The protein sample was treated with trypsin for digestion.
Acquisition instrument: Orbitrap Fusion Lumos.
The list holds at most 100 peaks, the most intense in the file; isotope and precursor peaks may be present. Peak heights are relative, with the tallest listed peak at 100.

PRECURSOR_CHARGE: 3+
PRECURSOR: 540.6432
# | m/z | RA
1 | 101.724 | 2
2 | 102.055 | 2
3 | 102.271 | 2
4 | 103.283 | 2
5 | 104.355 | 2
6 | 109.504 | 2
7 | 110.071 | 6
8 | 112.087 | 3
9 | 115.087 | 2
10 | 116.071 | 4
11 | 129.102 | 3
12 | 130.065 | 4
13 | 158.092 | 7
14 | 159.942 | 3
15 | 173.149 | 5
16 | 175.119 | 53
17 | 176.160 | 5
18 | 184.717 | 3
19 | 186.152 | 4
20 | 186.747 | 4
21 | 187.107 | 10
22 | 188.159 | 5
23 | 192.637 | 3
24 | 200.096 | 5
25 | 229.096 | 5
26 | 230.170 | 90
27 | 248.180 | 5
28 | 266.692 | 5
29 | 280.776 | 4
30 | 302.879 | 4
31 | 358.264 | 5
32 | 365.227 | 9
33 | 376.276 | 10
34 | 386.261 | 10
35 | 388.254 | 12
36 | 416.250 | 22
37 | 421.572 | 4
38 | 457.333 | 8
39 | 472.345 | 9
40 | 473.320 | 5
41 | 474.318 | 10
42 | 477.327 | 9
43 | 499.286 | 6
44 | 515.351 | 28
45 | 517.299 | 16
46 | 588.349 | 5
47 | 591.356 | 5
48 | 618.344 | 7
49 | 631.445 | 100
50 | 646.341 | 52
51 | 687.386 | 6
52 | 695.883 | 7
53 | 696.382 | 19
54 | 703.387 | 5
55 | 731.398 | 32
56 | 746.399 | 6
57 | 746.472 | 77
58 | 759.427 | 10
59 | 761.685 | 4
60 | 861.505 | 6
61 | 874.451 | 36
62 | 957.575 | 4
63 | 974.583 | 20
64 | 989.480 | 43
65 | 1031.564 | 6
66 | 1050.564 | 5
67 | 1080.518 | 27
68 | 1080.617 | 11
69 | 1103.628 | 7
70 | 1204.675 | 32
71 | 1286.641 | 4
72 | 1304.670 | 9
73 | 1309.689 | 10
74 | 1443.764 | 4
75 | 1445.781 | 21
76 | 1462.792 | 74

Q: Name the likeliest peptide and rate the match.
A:
1. [TMT6plex]-WTELDDVK[TMT6plex]R [0.99]

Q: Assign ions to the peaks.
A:
ion	m/z
y1	175.119
y2++	266.692
y3	631.445
y4	746.472
y5	861.505
y6	974.583
y7	1103.628
y8	1204.675
b1	416.250
b2	517.299
b3	646.341
b4	759.427
b5	874.451
b6	989.480
y1-NH3	158.092
y2-NH3	515.351
y4-NH3++	365.227
b2-H2O	499.286
a1	388.254
a3	618.344
internal VK[TMT6plex]	457.333
internal DDVK[TMT6plex]	687.386
imm(E)	102.055
imm(R-NH3)	112.087
tag ion	230.170

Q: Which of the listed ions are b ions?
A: b1, b2, b3, b4, b5 and b6.

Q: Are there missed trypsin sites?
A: missed=1; after K8.

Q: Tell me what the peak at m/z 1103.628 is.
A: At m/z 1103.628 the ion is y7, which denotes the last 7 residues (ELDDVKR), charge 1+.

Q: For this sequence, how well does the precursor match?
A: theoretical_mz=540.6434; error=-0.4 ppm.